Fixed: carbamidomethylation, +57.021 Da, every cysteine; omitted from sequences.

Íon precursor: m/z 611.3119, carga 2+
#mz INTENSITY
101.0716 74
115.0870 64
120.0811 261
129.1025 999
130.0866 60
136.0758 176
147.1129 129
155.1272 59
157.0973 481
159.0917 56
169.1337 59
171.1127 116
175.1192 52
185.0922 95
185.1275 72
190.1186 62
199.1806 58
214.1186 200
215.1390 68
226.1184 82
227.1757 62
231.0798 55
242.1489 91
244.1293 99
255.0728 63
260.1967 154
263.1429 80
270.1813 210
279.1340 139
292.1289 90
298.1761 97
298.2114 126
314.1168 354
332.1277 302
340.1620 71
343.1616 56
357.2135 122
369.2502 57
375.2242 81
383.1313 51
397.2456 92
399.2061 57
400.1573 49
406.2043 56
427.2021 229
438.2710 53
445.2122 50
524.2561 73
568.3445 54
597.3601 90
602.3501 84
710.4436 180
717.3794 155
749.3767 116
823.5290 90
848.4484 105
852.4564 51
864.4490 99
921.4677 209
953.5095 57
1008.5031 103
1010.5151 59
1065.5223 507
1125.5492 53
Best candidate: (+43.01)-IGSGFDNIDIK (99%)
Error: +4.5 ppm
Share of listed intensity explained: 48%
Source protein: C-terminal-binding protein 1 (CTBP1, Q13363)
Taxon: Homo sapiens
Order not shown by the fragments: N7-I8
Ions assigned:
147.11 → y1 +K
260.20 → y2 +I
375.22 → y3 +D
602.35 → y5 +NI
717.38 → y6 +D
864.45 → y7 +F
921.47 → y8 +G
1008.50 → y9 +S
1065.52 → y10 +G
157.10 → b1 +(+43.01)-I
214.12 → b2 +G
130.09 → y1-NH3
357.21 → y3-H2O
524.26 → y10-H2O 2+
340.16 → b4-H2O
129.10 → a1
292.13 → SGF internal
343.16 → DNI internal
120.08 → imm(F)

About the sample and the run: The sample originates from Homo sapiens. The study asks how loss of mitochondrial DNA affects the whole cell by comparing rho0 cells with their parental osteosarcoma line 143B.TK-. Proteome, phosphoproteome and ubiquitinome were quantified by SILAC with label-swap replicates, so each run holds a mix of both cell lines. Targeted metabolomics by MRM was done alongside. The proteins had been digested by trypsin. Fragmentation mode: HCD.